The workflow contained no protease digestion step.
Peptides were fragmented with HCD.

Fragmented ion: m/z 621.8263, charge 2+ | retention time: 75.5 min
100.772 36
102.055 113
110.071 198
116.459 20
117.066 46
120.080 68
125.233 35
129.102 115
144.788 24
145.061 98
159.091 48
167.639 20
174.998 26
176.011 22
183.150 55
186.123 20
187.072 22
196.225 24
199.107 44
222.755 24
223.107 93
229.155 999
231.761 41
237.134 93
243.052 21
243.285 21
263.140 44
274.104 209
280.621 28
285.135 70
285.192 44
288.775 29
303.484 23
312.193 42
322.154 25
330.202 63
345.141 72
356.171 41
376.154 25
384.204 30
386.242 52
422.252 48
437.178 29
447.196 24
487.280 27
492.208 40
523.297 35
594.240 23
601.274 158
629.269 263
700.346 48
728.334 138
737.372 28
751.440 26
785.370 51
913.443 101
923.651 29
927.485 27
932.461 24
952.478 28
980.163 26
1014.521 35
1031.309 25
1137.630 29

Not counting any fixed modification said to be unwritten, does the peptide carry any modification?
No, none to report.

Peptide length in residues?
A total of 12 residues.

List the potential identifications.
SGEAFHVGKTPI - high

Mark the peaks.
229.155 -> y2, 330.202 -> y3, 751.440 -> y7, 145.061 -> b2, 274.104 -> b3, 345.141 -> b4, 492.208 -> b5, 629.269 -> b6, 728.334 -> b7, 913.443 -> b9, 312.193 -> y3-H2O, 117.066 -> a2, 601.274 -> a6, 186.123 -> int GK, 187.072 -> int GE, 199.107 -> int TP, 237.134 -> int HV, 285.135 -> int FH, 285.192 -> int VGK, 356.171 -> int AFH, 384.204 -> int FHV, 386.242 -> int VGKT, 422.252 -> int HVGK, 102.055 -> immonium E, 110.071 -> immonium H, 120.080 -> immonium F

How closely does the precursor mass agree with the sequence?
Referenced to the computed m/z of 621.8275, the error is -1.9 ppm.

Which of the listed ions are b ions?
b2, b3, b4, b5, b6, b7 and b9.